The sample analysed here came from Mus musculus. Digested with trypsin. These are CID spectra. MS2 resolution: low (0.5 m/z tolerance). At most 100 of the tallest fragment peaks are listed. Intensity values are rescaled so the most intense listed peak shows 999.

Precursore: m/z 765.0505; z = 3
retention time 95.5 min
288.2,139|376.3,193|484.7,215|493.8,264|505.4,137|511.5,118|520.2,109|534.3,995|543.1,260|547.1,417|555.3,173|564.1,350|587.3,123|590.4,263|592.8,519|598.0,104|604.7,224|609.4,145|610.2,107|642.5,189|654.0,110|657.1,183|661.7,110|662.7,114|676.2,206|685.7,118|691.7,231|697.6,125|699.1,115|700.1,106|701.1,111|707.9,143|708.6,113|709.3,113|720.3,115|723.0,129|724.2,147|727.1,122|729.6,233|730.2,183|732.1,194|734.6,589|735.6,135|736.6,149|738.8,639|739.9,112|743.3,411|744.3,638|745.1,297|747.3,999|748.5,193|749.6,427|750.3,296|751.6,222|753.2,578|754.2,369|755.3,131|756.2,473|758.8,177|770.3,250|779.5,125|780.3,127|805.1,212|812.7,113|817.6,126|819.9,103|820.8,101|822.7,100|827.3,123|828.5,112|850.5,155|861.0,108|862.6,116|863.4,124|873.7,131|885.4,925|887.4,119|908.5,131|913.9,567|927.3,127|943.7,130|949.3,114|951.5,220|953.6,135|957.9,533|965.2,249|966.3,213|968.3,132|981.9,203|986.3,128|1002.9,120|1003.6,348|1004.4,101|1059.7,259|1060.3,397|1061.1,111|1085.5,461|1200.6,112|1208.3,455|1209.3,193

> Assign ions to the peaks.
y2	288.2
y4	547.1
y5	676.2
y6	805.1
y7	965.2
y9	1208.3
y9 2+	604.7
b5	770.3
b6	885.4
b7	986.3
b8	1085.5
b9	1200.6
b15 2+	1003.6
b16 2+	1060.3
b8-H2O 2+	534.3
y9 13C	1209.3

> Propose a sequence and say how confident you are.
[+229.1629]-ISNLLDTVDQC[+57.0215]EEC[+57.0215]VLR (very strong, 99%)

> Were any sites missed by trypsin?
None.

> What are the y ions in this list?
y2, y4, y5, y6, y7 and y9.

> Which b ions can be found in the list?
b5, b6, b7, b8, b9, b15 and b16.

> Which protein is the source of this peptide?
Yae1 domain containing 1 (Yae1d1, Q9DAY6), residues 102 to 118.